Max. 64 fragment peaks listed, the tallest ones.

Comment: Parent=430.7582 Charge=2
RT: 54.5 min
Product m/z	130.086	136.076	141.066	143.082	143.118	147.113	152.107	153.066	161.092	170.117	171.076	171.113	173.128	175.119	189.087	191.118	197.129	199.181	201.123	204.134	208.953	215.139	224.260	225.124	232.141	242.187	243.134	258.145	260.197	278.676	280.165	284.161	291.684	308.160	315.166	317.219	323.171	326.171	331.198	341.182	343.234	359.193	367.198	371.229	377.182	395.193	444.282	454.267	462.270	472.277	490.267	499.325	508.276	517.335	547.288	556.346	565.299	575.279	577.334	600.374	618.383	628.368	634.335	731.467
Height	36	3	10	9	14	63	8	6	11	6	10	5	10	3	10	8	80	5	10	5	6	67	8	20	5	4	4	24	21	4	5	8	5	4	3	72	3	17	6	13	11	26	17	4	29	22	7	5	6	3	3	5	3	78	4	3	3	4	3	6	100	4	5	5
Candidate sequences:
1. ELTSLGIK - very high, 98%
Monoisotopic mass: 859.5015 Da
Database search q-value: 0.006
Neutral mass: 859.502 Da
Stretches of unproven order: S4-L5
Matched peaks: 618.383 y6, 517.335 y5, 317.219 y3, 215.139 a2, 147.113 y1, 130.086 y1-NH3, 359.193 int(TSLG), 258.145 int(SLG), 260.197 y2, 225.124 b2-H2O, 326.171 b3-H2O, 143.118 int(LG-CO), 161.092 int(TS-CO), 189.087 int(TS), 171.076 int(TS-H2O), 201.123 int(SL), 173.128 int(SL-CO), 600.374 y6-H2O, 499.325 y5-H2O, 171.113 int(LG), 731.467 y7, 242.187 y2-H2O, 243.134 b2, 371.229 int(SLGI)

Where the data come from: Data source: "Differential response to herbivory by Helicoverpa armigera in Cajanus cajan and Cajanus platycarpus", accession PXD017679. The material is from Cajanus cajan. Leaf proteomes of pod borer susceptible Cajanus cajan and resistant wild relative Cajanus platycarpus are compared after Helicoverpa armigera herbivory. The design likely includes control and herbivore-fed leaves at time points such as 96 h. Digest: trypsin. Instrument of acquisition: Q Exactive HF.